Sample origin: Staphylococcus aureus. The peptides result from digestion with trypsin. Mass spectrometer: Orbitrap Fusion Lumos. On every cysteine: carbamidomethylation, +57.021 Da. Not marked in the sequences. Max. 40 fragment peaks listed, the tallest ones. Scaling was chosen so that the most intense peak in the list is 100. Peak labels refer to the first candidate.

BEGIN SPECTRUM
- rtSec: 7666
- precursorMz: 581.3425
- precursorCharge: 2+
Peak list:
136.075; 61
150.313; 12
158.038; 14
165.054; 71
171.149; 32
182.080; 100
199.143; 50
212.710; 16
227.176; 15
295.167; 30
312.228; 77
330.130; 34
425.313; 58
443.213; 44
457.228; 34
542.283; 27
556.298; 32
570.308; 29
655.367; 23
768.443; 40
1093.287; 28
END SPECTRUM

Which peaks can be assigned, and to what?
136.08 imm. Y, 171.15 a2, 182.08 y1, 199.14 b2, 227.18 II internal, 295.17 y2, 312.23 b3, 330.13 DDV internal, 425.31 b4, 443.21 IDDV internal, 457.23 IIDD internal, 768.44 b7

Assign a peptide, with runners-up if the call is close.
1. VVIIIDDVLY - almost certain, 99%

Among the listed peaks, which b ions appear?
b2, b3, b4 and b7.

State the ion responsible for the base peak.
m/z 182.080, ion y1, the last residue (Y), charge 1+.